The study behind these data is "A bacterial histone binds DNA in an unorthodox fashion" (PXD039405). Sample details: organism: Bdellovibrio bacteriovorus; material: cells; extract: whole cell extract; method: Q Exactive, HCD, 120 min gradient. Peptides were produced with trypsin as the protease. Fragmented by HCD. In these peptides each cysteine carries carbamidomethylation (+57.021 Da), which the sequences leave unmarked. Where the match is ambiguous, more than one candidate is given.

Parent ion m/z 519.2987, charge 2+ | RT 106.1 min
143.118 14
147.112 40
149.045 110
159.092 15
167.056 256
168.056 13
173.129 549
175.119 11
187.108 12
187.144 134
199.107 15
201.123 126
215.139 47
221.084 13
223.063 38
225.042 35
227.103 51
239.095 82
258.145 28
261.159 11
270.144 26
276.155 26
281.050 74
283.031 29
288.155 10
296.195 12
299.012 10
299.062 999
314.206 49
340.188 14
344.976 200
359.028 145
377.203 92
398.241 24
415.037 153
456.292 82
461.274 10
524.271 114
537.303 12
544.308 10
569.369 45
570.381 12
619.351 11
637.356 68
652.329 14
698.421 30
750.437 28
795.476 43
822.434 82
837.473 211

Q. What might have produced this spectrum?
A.
- SISLIFTEK | 0.99

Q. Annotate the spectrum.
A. a2 = 173.129; y7 = 837.473; b2 = 201.123; y4 = 524.271; y3 = 377.203; y5 = 637.356; int(ISL) = 314.206; y1 = 147.112; y2-H2O = 258.145; y6 = 750.437; y2 = 276.155; b3-H2O = 270.144; int(ISL-H2O) = 296.195; y5-H2O = 619.351; b3 = 288.155; int(SLIF) = 461.274

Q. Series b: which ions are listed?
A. b2 and b3.

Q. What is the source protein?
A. Transcription-repair-coupling factor (mfd, Q6MGN1, Bdellovibrio bacteriovorus), residues 1114 to 1122.

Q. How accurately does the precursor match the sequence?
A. The theoretical m/z is 519.2975, which gives an error of +2.3 ppm.